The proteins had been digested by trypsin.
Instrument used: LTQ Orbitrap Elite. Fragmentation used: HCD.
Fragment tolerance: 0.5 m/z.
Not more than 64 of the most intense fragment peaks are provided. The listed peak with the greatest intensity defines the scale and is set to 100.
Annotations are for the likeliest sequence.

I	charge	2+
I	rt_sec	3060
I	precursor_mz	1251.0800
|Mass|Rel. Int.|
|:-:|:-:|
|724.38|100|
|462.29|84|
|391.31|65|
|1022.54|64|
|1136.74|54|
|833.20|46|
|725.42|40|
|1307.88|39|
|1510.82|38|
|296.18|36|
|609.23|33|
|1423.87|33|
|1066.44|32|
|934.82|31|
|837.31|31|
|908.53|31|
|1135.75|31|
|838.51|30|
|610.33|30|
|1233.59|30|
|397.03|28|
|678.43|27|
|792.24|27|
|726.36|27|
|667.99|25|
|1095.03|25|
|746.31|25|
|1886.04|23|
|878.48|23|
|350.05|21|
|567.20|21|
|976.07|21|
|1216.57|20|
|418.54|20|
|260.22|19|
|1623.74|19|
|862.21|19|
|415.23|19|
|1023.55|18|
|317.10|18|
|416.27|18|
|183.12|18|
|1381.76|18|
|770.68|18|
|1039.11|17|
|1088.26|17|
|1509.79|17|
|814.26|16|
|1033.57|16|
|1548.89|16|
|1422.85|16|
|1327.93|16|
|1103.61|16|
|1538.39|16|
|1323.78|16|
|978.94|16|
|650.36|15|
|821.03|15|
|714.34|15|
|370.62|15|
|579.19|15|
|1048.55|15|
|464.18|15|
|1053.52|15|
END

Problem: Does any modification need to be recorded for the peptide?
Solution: The answer is yes: oxidation on M8.

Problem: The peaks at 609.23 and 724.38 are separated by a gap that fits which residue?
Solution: For a gap of 115.15, the match is aspartate (D), with residue mass 115.03.

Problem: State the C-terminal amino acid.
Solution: Lysine (K).

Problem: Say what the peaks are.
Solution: y6 at 724.38 | y4 at 462.29 | y3 at 391.31 | y9 at 1022.54 | y6 isotope at 725.42 | y12 at 1307.88 | b3-H2O at 296.18 | y5 at 609.23 | y7 at 837.31 | y8 at 908.53 | y10 at 1135.75 | b12-H2O or y11-NH3 at 1233.59 | y17 at 1886.04 | b8 at 878.48 | y2 at 260.22 | y15 at 1623.74 | b4 at 415.23 | y9 isotope at 1023.55 | b2-H2O at 183.12 | y14 at 1509.79 | y13 at 1422.85 | b7-NH3 at 714.34

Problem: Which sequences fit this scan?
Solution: ISLTNSDM[Oxidation]NSDGDINALDFAMLK
Match probability: 0.99
Alternatives: nothing close